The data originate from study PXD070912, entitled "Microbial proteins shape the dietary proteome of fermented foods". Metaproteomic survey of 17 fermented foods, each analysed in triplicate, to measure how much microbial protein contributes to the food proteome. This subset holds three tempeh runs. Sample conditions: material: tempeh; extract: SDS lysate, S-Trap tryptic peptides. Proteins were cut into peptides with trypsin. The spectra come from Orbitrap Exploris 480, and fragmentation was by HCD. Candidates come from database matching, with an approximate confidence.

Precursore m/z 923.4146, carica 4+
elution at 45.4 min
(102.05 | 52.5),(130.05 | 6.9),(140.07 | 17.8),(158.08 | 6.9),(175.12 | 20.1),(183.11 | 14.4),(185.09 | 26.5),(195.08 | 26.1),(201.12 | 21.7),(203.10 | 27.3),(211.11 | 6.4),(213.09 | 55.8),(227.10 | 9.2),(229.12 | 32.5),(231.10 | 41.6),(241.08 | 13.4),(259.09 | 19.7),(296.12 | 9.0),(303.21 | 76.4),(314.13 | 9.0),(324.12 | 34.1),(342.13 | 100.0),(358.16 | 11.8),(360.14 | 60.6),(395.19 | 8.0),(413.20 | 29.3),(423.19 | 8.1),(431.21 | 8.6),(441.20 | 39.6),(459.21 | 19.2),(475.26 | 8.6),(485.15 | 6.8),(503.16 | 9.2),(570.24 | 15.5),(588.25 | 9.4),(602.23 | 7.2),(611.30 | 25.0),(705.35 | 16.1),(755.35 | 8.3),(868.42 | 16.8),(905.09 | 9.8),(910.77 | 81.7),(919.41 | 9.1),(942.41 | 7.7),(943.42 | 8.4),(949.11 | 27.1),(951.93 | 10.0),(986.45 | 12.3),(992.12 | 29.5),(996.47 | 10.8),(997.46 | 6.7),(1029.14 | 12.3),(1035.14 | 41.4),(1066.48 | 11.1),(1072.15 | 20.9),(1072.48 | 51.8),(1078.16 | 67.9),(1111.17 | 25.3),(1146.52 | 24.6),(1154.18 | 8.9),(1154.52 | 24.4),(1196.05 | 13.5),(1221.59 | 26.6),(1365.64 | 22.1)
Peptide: ETEVEEEDPELVTC(cam)KHQC(cam)QQPQQYTEGDKR [99%]
Mods: carbamidomethylation on C14 and carbamidomethylation on C18; Error: +2.2 ppm; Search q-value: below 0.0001; Measured neutral mass: 3689.629 Da
Fragment ions: 102.05 -> a1 | 175.12 -> y1 | 183.11 -> VT-H2O internal | 201.12 -> VT internal | 203.10 -> a2 | 211.11 -> EV-H2O internal | 213.09 -> b2-H2O | 227.10 -> PE internal | 229.12 -> EV internal | 231.10 -> b2 | 241.08 -> EE-H2O internal | 259.09 -> EE internal | 303.21 -> y2 | 342.13 -> b3-H2O | 358.16 -> EVE internal | 360.14 -> b3 | 431.21 -> a4 | 441.20 -> b4-H2O | 459.21 -> b4 | 475.26 -> y4 | 503.16 -> EEED internal | 570.24 -> b5-H2O | 588.25 -> b5 | 611.30 -> y10++ | 705.35 -> y6 | 868.42 -> y7 | 910.77 -> y22+++ | 943.42 -> y15-NH3++ | 949.11 -> y23+++ | 951.93 -> y15++ | 992.12 -> y24+++ | 996.47 -> y8 | 1035.14 -> y25+++ | 1078.16 -> y26+++ | 1111.17 -> y27+++ | 1146.52 -> y18++ | 1154.18 -> y28+++ | 1154.52 -> y28+++ iso1 | 1196.05 -> y19++ | 1221.59 -> y10 | 1365.64 -> y22++